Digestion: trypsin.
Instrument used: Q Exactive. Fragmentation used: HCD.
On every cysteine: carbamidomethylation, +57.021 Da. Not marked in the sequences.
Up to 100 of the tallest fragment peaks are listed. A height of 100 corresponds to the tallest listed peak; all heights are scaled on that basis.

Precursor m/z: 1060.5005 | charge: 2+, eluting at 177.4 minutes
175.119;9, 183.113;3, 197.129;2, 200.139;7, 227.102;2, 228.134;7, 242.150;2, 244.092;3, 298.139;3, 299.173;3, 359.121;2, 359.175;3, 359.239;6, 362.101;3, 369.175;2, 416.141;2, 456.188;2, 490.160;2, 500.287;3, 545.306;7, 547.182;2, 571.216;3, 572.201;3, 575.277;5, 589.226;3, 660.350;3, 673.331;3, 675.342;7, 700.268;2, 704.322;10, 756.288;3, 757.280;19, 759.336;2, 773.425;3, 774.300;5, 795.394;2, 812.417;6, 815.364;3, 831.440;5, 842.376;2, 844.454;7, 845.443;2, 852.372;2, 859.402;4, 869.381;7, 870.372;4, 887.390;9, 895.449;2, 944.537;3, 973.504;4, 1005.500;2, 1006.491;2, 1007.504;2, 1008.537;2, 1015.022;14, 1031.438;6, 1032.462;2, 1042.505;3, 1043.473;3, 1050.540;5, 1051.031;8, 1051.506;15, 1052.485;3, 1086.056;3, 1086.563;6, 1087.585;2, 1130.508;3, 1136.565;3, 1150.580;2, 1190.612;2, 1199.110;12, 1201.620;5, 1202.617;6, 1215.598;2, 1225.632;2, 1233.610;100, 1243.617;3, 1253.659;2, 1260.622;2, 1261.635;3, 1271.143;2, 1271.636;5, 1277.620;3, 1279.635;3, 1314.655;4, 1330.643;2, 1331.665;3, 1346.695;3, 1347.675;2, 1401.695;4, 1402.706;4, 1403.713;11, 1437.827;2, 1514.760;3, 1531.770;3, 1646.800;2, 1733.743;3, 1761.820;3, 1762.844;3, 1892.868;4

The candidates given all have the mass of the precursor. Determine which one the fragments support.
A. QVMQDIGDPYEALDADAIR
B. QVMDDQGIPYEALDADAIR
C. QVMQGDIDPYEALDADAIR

Answer: B
b and y ions that find a matching peak: 13 for A, 19 for B and 13 for C.

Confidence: 99%
Peak labels: y11 = 1233.61, b7-NH3 = 757.28, prec-H2O 2+ = 1051.51, y13 = 1403.71, b8 = 887.39, y1 = 175.12, b8-H2O = 869.38, b2 = 228.13, y5 = 545.31, y8 = 844.45, a2 = 200.14, y3 = 359.24, b7 = 774.30, b8-NH3 = 870.37, a8 = 859.40, y17 = 1892.87, y9 = 973.50, b5 = 589.23, y16 = 1761.82, b5-H2O = 571.22, QGI internal = 299.17, y12 = 1346.70, y14 = 1531.77, y10 = 1136.57, b7-H2O = 756.29, b5-NH3 = 572.20, y7 = 773.43, DQ internal = 244.09, b3 = 359.18, y14-NH3 = 1514.76, MDD internal = 362.10, y15 = 1646.80, DDQ internal = 359.12, DDQG internal = 416.14, b4-H2O = 456.19, b6-NH3 = 700.27, y11-H2O = 1215.60, MDDQ internal = 490.16